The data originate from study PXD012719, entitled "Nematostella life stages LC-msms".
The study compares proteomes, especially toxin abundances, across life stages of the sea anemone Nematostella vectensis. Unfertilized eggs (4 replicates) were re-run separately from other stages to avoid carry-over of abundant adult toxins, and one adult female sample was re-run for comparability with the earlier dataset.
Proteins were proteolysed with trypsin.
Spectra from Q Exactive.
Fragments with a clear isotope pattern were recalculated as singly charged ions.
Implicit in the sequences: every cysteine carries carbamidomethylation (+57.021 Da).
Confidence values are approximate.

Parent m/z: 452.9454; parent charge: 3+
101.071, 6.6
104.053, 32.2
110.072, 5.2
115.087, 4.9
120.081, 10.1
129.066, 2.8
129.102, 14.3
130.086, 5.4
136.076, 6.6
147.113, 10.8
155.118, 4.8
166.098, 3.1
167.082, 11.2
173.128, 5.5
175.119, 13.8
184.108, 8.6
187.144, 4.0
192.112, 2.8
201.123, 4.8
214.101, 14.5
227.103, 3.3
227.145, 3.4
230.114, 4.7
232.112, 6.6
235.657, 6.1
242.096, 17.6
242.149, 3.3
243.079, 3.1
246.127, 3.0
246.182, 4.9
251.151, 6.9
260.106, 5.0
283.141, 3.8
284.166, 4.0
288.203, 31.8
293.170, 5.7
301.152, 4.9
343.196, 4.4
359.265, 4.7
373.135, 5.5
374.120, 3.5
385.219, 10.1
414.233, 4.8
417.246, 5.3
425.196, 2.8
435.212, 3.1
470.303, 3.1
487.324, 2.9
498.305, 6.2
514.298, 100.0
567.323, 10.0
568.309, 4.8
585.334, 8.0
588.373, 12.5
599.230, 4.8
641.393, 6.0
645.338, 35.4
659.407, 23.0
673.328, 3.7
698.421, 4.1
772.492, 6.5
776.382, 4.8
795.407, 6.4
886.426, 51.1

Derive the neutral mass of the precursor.
Evaluating 3 × (m/z − 1.00728) gives 1355.814 Da.

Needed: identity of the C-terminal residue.
Lysine, symbol K.

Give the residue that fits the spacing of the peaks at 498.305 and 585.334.
The spacing comes out at 87.029. That corresponds to serine (S), residue mass 87.032.

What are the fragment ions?
ion	m/z
imm Q	101.07
b(2)-H2O++	120.08
y(1)-H2O	129.10
y(1)-NH3	130.09
y(1)	147.11
b(3)-H2O++	184.11
y(2)	246.18
int ATQ-H2O	283.14
b(5)-H2O++	284.17
b(5)++	293.17
int ATQ	301.15
int TQL	343.20
y(3)	359.27
b(3)	385.22
int LATQ	414.23
y(4)	487.32
b(4)	498.31
b(5)-H2O	567.32
b(5)-NH3	568.31
b(5)	585.33
y(5)	588.37
y(6)-H2O	641.39
y(6)	659.41
b(6)	698.42
y(7)	772.49

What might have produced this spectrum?
1) KQQISLATQLVK 99%

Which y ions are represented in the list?
y1, y2, y3, y4, y5, y6 and y7.